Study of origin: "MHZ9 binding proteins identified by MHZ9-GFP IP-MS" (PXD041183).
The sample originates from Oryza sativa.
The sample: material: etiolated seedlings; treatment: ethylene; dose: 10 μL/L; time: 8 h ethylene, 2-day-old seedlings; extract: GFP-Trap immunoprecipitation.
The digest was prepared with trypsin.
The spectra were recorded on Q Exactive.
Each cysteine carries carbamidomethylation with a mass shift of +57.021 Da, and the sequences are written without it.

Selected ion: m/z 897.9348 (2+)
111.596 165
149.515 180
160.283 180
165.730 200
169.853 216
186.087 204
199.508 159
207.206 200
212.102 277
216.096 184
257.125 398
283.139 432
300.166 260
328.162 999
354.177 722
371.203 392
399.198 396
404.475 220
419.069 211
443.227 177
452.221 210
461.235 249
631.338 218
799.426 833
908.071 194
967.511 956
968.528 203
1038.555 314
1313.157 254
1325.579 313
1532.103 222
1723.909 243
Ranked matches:
1. GGAAAAADGDAPAPAAVEANK (90%)
Monoisotopic mass: 1793.8544 Da
Error: +0.4 ppm
Explained intensity: 54%
Backbone bonds with an ion: 9 of 20
Protein match: SKP1-like protein 20 (SKP20, Q651E8)
Position in protein: 72-92
Fragment assignments: 186.087 (b3), 257.125 (b4), 300.166 (a5), 328.162 (b5), 371.203 (a6), 399.198 (b6), 443.227 (y4-H2O), 452.221 (b7-H2O), 461.235 (y4), 631.338 (y6), 799.426 (y8), 967.511 (y10), 1038.555 (y11)